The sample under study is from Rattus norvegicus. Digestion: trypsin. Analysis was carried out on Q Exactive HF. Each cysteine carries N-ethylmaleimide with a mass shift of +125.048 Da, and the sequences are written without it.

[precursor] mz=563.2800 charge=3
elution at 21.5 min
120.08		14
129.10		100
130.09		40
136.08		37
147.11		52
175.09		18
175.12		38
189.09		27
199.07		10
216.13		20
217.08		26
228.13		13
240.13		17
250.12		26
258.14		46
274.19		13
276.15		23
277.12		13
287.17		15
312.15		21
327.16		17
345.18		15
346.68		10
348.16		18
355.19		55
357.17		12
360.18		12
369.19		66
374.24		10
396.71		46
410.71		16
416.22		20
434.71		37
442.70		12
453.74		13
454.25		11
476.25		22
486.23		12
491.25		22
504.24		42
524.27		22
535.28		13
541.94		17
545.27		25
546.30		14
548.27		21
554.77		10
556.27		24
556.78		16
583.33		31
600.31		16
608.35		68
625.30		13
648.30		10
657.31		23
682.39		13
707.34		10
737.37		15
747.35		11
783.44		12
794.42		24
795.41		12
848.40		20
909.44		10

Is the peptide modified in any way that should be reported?
Yep: dioxidation on W10.

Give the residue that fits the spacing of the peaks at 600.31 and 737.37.
The spacing comes out at 137.06. That corresponds to histidine (H), residue mass 137.06.

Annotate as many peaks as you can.
147.11 = y1 +K; 276.15 = y2 +E; 707.34 = y5 +NW[+31.9898]V; 410.71 = y6^2 +I; 600.31 = b5; 737.37 = b6 +H; 369.19 = b6^2; 434.71 = b7^2 +M; 491.25 = b8^2 +I; 548.27 = b9^2 +N; 657.31 = b10^2 +W[+31.9898]; 129.10 = y1-H2O; 130.09 = y1-NH3; 258.14 = y2-H2O; 360.18 = b6-H2O^2; 648.30 = b10-H2O^2; 545.27 = int. INW[+31.9898]V

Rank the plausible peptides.
RKEGEHMINW[+31.9898]VEK
Assignment confidence: 90%

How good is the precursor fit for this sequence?
The theoretical m/z is 563.2789, which gives an error of +2.0 ppm.

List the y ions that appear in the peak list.
y1, y2, y5 and y6.

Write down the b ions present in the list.
b5, b6, b7, b8, b9 and b10.